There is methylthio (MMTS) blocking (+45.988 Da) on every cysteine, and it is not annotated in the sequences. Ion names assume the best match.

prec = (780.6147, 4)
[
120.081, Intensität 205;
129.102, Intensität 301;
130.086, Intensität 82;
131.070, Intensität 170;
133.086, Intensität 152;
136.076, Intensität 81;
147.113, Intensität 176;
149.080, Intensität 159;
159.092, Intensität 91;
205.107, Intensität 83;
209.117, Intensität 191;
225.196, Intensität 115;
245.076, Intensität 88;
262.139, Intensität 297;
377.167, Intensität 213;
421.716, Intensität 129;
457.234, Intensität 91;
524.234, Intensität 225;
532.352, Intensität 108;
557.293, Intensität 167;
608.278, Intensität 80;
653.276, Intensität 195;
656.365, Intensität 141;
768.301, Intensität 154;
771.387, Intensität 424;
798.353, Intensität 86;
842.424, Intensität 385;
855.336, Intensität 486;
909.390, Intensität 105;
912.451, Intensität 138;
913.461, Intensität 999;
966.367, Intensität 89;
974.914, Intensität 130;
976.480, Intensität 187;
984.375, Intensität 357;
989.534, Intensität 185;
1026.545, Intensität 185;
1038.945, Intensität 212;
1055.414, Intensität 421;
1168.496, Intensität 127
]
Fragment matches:
- b(9), 913.461
- y(7), 855.336
- b(7), 771.387
- y(9), 1055.414
- b(8), 842.424
- y(8), 984.375
- y(1)-H2O, 129.102
- y(2), 262.139
- y(4), 524.234
- y(3), 377.167
- y(17)-NH3 2+, 1038.945
- imm F, 120.081
- y(5), 653.276
- b(17) 2+, 976.480
- b(10), 1026.545
- y(1), 147.113
- b(5), 557.293
- y(6), 768.301
- b(6), 656.365
- b(16) 2+, 912.451
- y(16)-NH3 2+, 974.914
- b(8) 2+, 421.716
- y(10), 1168.496
- imm W, 159.092
- b(9) 2+, 457.234
- y(8)-H2O, 966.367
- internal ED, 245.076
- y(1)-NH3, 130.086
Proposed peptide: KIEDAVDAAIQW[Trp->Kynurenin]LDHNQLAESDEFDDK
Estimated confidence: 80%
Neutral mass: 3118.430 Da

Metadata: Sample organism: Marchantia polymorpha. Proteolytic enzyme: trypsin. The spectra come from Orbitrap Exploris 480, and fragmentation was by HCD.